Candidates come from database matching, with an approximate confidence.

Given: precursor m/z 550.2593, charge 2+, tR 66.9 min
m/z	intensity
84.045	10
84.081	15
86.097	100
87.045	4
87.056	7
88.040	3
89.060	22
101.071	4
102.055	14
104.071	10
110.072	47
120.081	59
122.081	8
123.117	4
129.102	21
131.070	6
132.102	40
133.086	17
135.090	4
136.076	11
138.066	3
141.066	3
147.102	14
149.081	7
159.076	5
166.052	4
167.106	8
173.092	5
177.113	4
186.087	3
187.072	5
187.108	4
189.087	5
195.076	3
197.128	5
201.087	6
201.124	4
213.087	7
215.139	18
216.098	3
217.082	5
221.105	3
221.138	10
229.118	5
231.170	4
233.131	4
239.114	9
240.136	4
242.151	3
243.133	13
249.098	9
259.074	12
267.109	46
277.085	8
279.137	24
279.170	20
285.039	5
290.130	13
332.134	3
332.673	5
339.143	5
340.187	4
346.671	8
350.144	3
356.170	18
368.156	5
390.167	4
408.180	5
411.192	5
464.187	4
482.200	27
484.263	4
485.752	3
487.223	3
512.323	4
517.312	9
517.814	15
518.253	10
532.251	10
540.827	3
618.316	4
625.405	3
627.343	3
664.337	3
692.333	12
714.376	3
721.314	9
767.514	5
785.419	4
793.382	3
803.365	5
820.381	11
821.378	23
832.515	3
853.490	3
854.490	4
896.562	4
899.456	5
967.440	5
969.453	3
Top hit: HETNPLEM[+15.9949]L (confidence 0.99)
Elemental formula: C46H74N12O17S; Monoisotopic mass: 1098.5016 Da; Protein match: Polycomb group RING finger protein 5 (PCGF5, Q86SE9)
Ions assigned: imm(L/I) 86.097, imm(H) 110.072, b(2) 267.109, y(1) 132.102, b(4) 482.200, y(2) 279.137, b(7) 821.378, y(2)-CH4SO 215.139, imm(E) 102.055, b(5)²⁺ 290.130, b(6) 692.333, imm(E-H2O) 84.045, b(2)-H2O 249.098, a(2) 239.114, b(6)²⁺ 346.671, imm(N) 87.056, b(3) 368.156, b(7)²⁺ 411.192, b(7)-H2O 803.365, y(3) 408.180, b(4)-H2O 464.187, y(3)-H2O 390.167, y(5) 618.316, internal PLE 340.187, internal PLEM[+15.9949] 487.223, a(6) 664.337, b(3)-H2O 350.144, a(7) 793.382

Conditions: Sample from Homo sapiens. Experimental condition: strain: HMy2.C1R transfected with HLA-B*40:02; material: B lymphoblastoid cells; extract: HLA class I-bound peptides (W6/32 immunoaffinity, acid elution). The peptides were not produced by a protease digestion step. Acquisition details: instrument Q Exactive, fragmentation HCD.